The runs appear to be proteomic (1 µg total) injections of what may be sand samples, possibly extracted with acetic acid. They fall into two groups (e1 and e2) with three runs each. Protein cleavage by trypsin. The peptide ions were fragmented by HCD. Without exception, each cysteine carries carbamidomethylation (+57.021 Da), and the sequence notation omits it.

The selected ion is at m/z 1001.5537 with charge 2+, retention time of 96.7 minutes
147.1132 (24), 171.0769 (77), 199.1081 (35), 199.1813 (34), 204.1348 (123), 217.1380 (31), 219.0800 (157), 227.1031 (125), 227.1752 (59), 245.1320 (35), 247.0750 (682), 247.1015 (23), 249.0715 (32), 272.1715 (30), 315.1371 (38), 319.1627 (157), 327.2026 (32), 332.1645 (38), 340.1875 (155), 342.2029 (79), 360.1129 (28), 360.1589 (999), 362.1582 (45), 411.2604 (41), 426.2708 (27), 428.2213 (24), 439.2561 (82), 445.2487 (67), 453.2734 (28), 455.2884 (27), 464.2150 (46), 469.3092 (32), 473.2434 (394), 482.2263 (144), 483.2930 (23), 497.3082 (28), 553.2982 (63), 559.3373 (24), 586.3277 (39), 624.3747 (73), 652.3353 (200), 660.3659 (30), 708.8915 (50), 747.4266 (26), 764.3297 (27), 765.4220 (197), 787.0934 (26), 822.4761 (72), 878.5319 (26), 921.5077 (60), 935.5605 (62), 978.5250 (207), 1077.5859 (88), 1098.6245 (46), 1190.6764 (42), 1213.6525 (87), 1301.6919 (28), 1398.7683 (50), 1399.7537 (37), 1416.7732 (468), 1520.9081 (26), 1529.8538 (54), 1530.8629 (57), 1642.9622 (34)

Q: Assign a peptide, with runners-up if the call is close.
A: DMIILPELVGGVIGIYN(deam)GK
Estimated confidence: 0.99

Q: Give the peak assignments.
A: y1 (147.1132), int PE-28 (199.1081), int II-28 (199.1813), y2 (204.1348), int MI-28 (217.1380), a2 (219.0800), int PE (227.1031), int II (227.1752), int MI (245.1320), b2 (247.0750), y3 (319.1627), int LVGG (327.2026), a3 (332.1645), int LPE (340.1875), int ELV (342.2029), b3 (360.1589), int PELV (439.2561), a4 (445.2487), int ILPE (453.2734), y4-18 (464.2150), b4 (473.2434), y4 (482.2263), int PELVGG (553.2982), b5 (586.3277), y6 (652.3353), y13^2+ (660.3659), y14^2+ (708.8915), y7 (765.4220), y9 (921.5077), y10 (978.5250), y11 (1077.5859), y12 (1190.6764), y14-18 (1398.7683), y14-17 (1399.7537), y14 (1416.7732), y15 (1529.8538), y15 isotope (1530.8629), y16 (1642.9622)